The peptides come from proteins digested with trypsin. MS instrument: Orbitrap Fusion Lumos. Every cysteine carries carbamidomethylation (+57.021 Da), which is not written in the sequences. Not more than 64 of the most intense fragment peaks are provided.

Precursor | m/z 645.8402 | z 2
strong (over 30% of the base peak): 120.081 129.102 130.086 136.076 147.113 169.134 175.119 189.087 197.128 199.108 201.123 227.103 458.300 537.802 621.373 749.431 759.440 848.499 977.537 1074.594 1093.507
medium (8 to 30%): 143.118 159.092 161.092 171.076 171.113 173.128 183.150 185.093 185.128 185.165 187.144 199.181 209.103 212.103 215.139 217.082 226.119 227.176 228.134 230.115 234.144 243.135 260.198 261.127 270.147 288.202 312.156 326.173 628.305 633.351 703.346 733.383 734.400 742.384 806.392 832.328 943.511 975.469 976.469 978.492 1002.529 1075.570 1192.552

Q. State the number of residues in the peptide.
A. 11 amino acid residues.

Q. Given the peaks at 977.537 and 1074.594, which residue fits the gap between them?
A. Measured gap 97.057 versus residue mass 97.053: a match to proline (P).

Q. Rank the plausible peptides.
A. SEPEVQYVALR [confident, 99%]

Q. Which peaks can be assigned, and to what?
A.
| m/z | ion |
|---|---|
| 136.076 | imm. Y |
| 175.119 | y1 |
| 189.087 | a2 |
| 217.082 | b2 |
| 288.202 | y2 |
| 326.173 | int(PEV) |
| 537.802 | y9^2 |
| 621.373 | y5 |
| 749.431 | y6 |
| 848.499 | y7 |
| 977.537 | y8 |
| 1074.594 | y9 |

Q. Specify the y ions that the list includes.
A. y1, y2, y5, y6, y7, y8 and y9.

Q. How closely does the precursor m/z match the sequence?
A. Theoretical m/z 645.8381; mass error +3.3 ppm.

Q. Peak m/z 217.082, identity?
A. The signal at m/z 217.082 is annotated b2: the first 2 residues (SE), charge 1+.